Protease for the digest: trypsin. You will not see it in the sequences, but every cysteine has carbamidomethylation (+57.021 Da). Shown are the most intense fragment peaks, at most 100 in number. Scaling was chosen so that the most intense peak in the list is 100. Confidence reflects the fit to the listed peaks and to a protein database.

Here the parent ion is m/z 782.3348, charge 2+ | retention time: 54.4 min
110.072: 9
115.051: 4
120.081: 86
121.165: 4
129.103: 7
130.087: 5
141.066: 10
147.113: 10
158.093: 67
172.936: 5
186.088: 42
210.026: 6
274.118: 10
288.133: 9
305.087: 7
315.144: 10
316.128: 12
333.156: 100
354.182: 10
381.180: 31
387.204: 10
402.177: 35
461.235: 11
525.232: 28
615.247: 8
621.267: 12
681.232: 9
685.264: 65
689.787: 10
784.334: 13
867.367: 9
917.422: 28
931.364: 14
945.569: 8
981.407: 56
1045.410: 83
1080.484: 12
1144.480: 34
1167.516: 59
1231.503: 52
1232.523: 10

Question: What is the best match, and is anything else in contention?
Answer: NAFSVNM(+15.99)VCGSSM(+15.99)K - near certain, 99%

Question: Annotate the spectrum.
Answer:
* 147.113 = y1
* 381.180 = y3
* 525.232 = y5
* 685.264 = y6
* 784.334 = y7
* 931.364 = y8
* 1045.410 = y9
* 1144.480 = y10
* 1231.503 = y11
* 689.787 = y12++
* 186.088 = b2
* 333.156 = b3
* 129.103 = y1-H2O
* 130.087 = y1-NH3
* 461.235 = y5-CH4SO
* 621.267 = y6-CH4SO
* 867.367 = y8-CH4SO
* 981.407 = y9-CH4SO
* 1080.484 = y10-CH4SO
* 1167.516 = y11-CH4SO
* 315.144 = b3-H2O
* 316.128 = b3-NH3
* 402.177 = b4-H2O
* 158.093 = a2
* 120.081 = immonium F

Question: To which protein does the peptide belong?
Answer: Acetyl-CoA acetyltransferase (AM496_06890, A0ABD4B4R1, Helicobacter pylori), residues 80 to 93 (shared; other genes: 36).

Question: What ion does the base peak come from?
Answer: The ion b3 accounts for m/z 333.156: the first 3 residues (NAF), charge 1+.